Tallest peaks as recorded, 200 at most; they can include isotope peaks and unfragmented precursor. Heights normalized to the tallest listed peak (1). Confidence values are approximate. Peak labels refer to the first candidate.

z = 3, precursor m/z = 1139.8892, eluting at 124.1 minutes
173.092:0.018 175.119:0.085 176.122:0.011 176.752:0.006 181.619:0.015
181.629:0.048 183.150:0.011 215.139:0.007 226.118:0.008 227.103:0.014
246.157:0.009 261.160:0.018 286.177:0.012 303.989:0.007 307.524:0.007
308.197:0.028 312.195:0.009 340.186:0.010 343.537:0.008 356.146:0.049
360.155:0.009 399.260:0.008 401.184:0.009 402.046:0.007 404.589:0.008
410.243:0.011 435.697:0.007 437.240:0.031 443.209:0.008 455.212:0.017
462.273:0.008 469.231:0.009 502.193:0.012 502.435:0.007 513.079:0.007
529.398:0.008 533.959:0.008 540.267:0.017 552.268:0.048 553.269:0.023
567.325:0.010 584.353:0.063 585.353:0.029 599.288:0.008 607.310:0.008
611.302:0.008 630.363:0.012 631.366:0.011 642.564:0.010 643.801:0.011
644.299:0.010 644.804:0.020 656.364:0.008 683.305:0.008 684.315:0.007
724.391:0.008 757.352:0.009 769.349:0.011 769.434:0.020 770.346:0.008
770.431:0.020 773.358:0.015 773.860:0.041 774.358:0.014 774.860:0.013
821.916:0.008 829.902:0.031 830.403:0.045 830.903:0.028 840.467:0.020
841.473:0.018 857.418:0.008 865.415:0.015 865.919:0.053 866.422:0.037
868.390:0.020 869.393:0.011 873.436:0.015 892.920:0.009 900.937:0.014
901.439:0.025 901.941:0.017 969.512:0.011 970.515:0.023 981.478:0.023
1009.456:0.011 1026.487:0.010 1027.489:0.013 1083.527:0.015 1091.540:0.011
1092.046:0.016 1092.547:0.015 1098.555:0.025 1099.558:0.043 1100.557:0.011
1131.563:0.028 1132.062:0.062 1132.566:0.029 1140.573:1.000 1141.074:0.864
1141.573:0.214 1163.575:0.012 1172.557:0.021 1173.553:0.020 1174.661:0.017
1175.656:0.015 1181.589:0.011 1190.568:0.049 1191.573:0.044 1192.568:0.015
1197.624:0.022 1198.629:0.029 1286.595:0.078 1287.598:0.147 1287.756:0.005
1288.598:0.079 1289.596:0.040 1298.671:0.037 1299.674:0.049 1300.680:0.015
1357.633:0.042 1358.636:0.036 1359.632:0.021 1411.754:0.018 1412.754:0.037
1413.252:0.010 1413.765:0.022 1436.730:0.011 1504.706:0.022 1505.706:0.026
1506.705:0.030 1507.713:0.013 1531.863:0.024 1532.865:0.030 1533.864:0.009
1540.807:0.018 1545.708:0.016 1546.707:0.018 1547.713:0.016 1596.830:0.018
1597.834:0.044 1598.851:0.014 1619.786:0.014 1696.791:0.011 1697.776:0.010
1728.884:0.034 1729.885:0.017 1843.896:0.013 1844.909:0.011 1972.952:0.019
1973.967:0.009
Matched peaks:
mz,ion
769.349,y7
1026.487,y10
1286.595,y12
643.801,y12^2
1357.633,y13
1504.706,y14
261.160,b2
630.363,b6
873.436,b9
1190.568,b12
1545.708,b15
1009.456,y10-NH3
1172.557,b12-H2O
356.146,internal PEE
469.231,internal PEEL
540.267,internal PEELA
611.302,internal PEELAA
644.299,y12^2 isotope
770.346,y7 isotope
1027.489,y10 isotope
1173.553,b12-H2O isotope
1191.573,b12 isotope
1192.568,b12 2nd isotope
1358.636,y13 isotope
1359.632,y13 2nd isotope
1505.706,y14 isotope
1506.705,y14 2nd isotope
1507.713,y14 3rd isotope
1546.707,b15 isotope
1547.713,b15 2nd isotope
Candidate: IFVGNVDGADTTPEELAALFAPYGTVMSCAVMK, probability 90%
Calculated mass: 3416.6342 Da
Mass error: +3.4 ppm
Share of listed intensity explained: 13%
Bond coverage: 10 of 32
Protein match: RNA-binding protein 14 (LOC100757535, A0A061I8L8)
Location: 3-35
Observed mass: 3416.646 Da
Stretches of unproven order: I1-F2, V3-V6, D7-A9, D10-T12, P13-E15, L16-L19, P22-Y23, G24-V26, M27-K33

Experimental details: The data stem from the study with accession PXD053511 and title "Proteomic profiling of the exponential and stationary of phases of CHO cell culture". Sample species: Cricetulus griseus. Sample conditions: strain: CHO-K1GS (non-antibody producing); material: cell pellet; medium: CD FortiCHO with 4 mM L-glutamine; treatment: cycloheximide before harvest; dose: 100 µg/ml for 5 min; time: 96 h (exponential phase). The proteins underwent trypsin digestion. Acquired on Orbitrap Eclipse with HCD.